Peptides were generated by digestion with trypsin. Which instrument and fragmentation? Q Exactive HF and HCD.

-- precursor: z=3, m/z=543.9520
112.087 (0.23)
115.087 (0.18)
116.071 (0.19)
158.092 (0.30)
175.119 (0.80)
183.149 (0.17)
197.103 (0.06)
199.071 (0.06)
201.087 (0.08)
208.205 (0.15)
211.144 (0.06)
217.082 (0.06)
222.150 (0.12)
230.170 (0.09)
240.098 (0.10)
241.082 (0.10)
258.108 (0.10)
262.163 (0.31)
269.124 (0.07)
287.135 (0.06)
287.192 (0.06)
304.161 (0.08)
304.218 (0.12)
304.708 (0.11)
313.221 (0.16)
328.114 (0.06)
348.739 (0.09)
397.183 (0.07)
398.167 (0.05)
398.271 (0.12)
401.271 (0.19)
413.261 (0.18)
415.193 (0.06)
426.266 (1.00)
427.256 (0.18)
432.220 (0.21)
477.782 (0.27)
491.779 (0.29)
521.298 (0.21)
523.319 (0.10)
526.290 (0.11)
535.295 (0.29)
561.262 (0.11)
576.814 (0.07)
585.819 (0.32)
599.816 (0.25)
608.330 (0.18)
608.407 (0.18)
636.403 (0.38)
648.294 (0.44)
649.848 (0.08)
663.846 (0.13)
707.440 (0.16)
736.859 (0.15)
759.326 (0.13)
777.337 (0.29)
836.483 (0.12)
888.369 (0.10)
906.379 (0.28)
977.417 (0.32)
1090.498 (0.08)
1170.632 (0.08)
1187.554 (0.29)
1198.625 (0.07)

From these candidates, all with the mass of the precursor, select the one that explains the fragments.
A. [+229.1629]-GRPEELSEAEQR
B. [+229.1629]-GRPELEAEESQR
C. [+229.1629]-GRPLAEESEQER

Answer C: [+229.1629]-GRPLAEESEQER. A count of matched b and y ions gives 8 for A, 7 for B and 18 for C.

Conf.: near certain
Annotation: 112.087 imm(R-NH3), 158.092 y1-NH3, 175.119 y1, 183.149 int(PL-CO), 199.071 int(ES-H2O), 201.087 int(AE), 211.144 int(PL), 217.082 int(ES), 222.150 b2^2, 230.170 whole tag, 240.098 int(EQ-H2O), 258.108 int(EQ), 262.163 b3-NH3^2, 287.135 y2-NH3, 287.192 b1, 304.161 y2, 415.193 y3-NH3, 426.266 b2-NH3, 427.256 b6^2, 432.220 y3, 491.779 b7^2, 523.319 b3-NH3, 526.290 b8-H2O^2, 535.295 b8^2, 561.262 y4, 599.816 b9^2, 636.403 b4-NH3, 648.294 y5, 663.846 b10^2, 707.440 b5-NH3, 759.326 y6-H2O, 777.337 y6, 836.483 b6-NH3, 888.369 y7-H2O, 906.379 y7, 977.417 y8, 1090.498 y9, 1170.632 a9, 1187.554 y10, 1198.625 b9